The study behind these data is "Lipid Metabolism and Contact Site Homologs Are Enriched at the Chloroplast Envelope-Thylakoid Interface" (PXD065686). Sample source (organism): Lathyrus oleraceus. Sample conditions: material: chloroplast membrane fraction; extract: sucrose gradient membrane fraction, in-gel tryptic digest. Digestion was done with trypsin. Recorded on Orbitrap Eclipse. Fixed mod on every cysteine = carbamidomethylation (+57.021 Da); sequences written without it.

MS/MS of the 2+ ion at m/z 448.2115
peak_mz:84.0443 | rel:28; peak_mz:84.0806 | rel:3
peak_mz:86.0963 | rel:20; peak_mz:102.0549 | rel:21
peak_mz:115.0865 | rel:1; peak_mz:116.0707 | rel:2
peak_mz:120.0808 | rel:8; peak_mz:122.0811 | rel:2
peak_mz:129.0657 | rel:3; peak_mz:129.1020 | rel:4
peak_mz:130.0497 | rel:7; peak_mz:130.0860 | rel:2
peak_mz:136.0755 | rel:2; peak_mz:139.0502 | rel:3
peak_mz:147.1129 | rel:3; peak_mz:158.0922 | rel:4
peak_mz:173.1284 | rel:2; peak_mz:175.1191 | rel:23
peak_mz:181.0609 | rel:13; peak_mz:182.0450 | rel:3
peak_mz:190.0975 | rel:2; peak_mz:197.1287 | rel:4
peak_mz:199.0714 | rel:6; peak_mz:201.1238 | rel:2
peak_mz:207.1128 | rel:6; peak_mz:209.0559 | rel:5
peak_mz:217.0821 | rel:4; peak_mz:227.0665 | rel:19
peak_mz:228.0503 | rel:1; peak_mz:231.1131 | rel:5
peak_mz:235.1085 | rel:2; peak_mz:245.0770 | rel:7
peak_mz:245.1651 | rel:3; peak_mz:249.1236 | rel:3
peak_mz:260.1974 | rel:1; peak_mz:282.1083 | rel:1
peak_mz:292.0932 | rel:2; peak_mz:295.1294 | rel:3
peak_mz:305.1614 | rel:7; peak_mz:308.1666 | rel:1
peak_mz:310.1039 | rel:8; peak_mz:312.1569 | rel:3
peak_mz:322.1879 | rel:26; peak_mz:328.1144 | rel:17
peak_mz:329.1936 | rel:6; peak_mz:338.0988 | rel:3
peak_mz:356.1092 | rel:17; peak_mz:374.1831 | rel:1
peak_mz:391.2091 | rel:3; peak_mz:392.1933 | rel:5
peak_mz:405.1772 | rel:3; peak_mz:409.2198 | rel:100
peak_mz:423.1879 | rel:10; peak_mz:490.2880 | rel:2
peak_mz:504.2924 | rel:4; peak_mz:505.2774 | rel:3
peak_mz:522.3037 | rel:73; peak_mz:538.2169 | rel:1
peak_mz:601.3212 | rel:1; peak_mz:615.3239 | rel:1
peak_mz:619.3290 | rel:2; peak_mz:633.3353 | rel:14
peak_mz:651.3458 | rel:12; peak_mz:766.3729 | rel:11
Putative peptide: EDEIFSR
Posterior probability: 75%
Lower-ranked matches: EDEISFR (confidence 20%)
Ion assignments, assuming the first: [(84.0443, "immonium E-H2O"), (86.0963, "immonium L/I"), (102.0549, "a1"), (120.0808, "immonium F"), (158.0922, "y1-NH3"), (175.1191, "y1"), (207.1128, "int FS-CO"), (217.0821, "a2"), (227.0665, "b2-H2O"), (235.1085, "int FS"), (245.0770, "b2"), (356.1092, "b3-H2O"), (391.2091, "y3-H2O"), (392.1933, "y3-NH3"), (409.2198, "y3"), (504.2924, "y4-H2O"), (505.2774, "y4-NH3"), (522.3037, "y4"), (633.3353, "y5-H2O"), (651.3458, "y5"), (766.3729, "y6")]